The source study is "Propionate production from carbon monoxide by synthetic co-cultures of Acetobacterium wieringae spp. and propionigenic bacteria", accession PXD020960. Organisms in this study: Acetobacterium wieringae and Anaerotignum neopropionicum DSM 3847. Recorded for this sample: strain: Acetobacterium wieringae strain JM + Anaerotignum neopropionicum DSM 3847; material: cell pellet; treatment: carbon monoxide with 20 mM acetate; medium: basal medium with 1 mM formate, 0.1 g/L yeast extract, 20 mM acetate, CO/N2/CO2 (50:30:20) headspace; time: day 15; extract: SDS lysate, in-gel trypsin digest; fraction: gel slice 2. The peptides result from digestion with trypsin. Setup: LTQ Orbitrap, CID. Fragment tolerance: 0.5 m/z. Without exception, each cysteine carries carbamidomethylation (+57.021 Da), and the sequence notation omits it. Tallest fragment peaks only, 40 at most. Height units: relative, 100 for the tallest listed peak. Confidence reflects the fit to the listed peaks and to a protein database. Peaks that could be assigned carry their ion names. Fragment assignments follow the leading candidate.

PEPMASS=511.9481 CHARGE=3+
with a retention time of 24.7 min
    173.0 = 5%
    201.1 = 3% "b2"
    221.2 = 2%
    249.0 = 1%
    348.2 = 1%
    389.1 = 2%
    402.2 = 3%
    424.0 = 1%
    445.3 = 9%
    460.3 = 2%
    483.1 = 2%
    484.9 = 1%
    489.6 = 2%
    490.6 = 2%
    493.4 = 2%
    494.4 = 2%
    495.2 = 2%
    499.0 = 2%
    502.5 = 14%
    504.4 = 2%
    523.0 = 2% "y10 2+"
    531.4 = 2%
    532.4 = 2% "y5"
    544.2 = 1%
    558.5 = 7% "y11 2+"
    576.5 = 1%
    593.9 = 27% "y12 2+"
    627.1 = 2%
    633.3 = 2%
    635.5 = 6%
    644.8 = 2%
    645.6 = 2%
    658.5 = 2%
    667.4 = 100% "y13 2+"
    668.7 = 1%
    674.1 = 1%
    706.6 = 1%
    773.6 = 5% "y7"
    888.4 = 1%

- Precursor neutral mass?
  Taking the proton mass 1.00728 off the m/z and then multiplying by 3 gives 1532.822 Da.

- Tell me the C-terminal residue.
  Lysine, written K.

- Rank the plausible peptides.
  SLM(+15.99)AAGVDKLANTVK
Assignment confidence: 0.99